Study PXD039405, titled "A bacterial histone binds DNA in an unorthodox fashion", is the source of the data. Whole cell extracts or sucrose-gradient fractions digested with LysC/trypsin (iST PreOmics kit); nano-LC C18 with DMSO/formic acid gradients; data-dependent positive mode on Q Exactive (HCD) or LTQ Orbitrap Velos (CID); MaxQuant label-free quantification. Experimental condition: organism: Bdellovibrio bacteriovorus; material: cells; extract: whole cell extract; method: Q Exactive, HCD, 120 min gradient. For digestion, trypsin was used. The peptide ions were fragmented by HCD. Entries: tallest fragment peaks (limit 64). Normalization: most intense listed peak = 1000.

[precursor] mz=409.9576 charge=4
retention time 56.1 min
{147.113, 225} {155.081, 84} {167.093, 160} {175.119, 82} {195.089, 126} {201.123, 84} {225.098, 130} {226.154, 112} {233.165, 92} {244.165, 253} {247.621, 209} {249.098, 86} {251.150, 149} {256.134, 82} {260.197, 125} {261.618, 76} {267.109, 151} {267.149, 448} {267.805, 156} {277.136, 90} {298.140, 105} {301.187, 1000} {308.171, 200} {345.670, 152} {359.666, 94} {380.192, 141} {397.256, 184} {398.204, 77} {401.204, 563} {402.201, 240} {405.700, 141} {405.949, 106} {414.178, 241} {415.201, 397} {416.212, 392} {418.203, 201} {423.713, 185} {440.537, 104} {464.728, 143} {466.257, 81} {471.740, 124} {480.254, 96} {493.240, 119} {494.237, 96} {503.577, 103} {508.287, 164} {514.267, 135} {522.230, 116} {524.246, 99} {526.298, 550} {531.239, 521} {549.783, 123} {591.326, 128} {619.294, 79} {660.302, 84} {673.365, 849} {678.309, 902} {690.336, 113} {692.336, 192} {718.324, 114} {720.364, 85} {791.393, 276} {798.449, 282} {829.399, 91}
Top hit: KADSHLGHLFDDGPK, probability 99%
Modifications: none
Intensity explained: 54%
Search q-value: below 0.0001
Organism: Bdellovibrio bacteriovorus
Stretches of unproven order: A2-S4
Assigned peaks:
147.113: y1
155.081: GP internal
167.093: GH-CO internal
195.089: GH internal
225.098: SH internal
226.154: y2-H2O
244.165: y2
251.150: HL internal
261.618: b5-NH3(2+)
298.140: b3-NH3
301.187: y3
308.171: HLG internal
398.204: y4-H2O
402.201: b4
405.700: prec-NH3(4+)
405.949: prec-NH3(4+) 13C
415.201: b8-NH3(2+)
416.212: y4
423.713: b8(2+)
464.728: y8(2+)
471.740: b9-NH3(2+)
480.254: b9(2+)
493.240: y9(2+)
503.577: y14(3+)
522.230: b5-NH3
531.239: y5
549.783: y10(2+)
660.302: y6-H2O
678.309: y6
692.336: b7-NH3
791.393: y7
829.399: b8-NH3